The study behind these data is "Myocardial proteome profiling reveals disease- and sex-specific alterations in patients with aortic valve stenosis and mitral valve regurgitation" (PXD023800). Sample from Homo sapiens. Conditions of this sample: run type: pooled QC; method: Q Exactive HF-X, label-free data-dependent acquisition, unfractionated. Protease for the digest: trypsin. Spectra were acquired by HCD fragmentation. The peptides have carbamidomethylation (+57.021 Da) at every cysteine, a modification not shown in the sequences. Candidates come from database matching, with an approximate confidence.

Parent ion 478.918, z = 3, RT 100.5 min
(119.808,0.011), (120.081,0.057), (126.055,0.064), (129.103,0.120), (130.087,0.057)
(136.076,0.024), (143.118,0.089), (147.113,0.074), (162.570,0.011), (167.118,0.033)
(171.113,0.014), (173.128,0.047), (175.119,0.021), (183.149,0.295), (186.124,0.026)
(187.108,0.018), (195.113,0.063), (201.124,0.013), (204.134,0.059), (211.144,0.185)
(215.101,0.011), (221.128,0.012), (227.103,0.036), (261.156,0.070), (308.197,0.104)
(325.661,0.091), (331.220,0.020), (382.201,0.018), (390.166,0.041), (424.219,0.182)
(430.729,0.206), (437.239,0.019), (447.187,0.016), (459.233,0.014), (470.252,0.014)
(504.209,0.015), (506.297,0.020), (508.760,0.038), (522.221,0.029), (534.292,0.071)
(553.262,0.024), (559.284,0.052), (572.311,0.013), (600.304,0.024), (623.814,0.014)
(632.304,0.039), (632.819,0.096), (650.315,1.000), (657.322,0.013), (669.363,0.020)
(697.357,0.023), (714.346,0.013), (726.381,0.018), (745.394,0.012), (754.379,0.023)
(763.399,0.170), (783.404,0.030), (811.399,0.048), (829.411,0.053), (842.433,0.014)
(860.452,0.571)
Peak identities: 175.12 [y1], 331.22 [y2], 508.76 [y8(2+)], 559.28 [y9(2+)], 632.82 [y10(2+)], 171.11 [b2], 860.45 [b8], 623.81 [y10-18(2+)], 143.12 [a2], 120.08 [immonium F]
Proposed peptide: GIFTVQVDEN[Deamidated]RR
Match confidence: moderate, 70%
Next best: GIFTVQ[Deamidated]VDENRR - very low, 20%
Too few site-determining ions to place the modification firmly.